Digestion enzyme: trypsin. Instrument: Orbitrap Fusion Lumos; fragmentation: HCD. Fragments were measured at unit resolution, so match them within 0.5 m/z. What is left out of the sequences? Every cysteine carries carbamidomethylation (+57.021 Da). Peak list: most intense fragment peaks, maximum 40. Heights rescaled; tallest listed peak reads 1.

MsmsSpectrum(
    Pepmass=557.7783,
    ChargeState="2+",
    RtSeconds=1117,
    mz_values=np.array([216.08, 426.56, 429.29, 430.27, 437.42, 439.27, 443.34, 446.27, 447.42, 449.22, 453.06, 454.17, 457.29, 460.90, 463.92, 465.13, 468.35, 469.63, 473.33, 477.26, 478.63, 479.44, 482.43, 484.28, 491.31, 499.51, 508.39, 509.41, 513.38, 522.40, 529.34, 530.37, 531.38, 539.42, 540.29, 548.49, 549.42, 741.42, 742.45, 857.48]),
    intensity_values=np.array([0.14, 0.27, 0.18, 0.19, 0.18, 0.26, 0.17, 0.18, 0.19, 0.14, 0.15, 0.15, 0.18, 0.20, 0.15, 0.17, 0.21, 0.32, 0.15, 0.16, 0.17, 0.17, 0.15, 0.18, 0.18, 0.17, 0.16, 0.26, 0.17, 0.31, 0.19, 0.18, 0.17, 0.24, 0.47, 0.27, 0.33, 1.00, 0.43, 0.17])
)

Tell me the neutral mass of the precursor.
Using (m/z − 1.00728) × 2, the mass is 1113.542 Da.

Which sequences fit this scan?
ASSQPDRPEK [99%]

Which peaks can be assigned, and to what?
b5-NH3 (454.17), y9++ (522.40), y4 (529.34), y6 (741.42)

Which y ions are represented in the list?
y4, y6 and y9.

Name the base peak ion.
The ion observed at m/z 741.42 is y6. It represents the last 6 residues (PDRPEK), charge 1+.